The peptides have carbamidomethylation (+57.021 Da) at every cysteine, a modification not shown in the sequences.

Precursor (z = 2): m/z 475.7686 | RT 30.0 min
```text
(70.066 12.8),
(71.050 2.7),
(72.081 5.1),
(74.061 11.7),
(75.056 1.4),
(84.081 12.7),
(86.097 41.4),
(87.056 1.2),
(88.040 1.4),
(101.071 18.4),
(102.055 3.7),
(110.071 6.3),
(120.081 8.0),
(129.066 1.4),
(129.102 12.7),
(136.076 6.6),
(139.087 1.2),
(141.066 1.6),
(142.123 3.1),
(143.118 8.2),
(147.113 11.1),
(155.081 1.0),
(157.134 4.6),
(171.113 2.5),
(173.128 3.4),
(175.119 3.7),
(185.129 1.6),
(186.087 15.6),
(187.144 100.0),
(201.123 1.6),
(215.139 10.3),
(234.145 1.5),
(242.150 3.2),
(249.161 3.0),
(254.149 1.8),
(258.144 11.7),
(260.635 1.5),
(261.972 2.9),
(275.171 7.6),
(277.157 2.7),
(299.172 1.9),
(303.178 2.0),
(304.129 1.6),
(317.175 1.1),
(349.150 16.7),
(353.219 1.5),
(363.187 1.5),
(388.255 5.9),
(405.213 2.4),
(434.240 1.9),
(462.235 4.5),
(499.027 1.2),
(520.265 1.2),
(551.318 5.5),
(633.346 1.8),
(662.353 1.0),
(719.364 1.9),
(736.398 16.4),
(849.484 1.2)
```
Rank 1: TLGQYLQK 0.99
PTMs: none; Precursor mass error: -0.7 ppm; Cleavages seen: 6 of 7; Source protein: Transmembrane glycoprotein NMB (LOC119868892, A0A8C0PKR3); Species: Canis lupus; Observed mass: 949.523 Da
Peak assignments:
- a1, 74.061
- immonium K-NH3, 84.081
- immonium L/I, 86.097
- immonium Q, 101.071
- y1-H2O, 129.102
- immonium Y, 136.076
- internal LG-CO, 143.118
- y1, 147.113
- internal LG, 171.113
- internal GQ, 186.087
- a2, 187.144
- b2, 215.139
- internal LQ, 242.150
- b3-H2O, 254.149
- y2-NH3, 258.144
- y2, 275.171
- internal LGQ, 299.172
- internal GQY, 349.150
- y3, 388.255
- internal QYL, 405.213
- internal LGQY, 462.235
- y4, 551.318
- y5-NH3, 662.353
- y6, 736.398
- y7, 849.484

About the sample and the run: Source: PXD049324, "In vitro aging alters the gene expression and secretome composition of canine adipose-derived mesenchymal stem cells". The sample material stems from Canis lupus familiaris. Sample conditions: strain: adipose-derived mesenchymal stem cells; material: secretome (conditioned culture medium); health: healthy donor; medium: serum-free DMEM low glucose, 48 h; extract: TCA/deoxycholate protein precipitation, trypsin digest. Digestion protease: trypsin. The instrument used was Q Exactive Plus.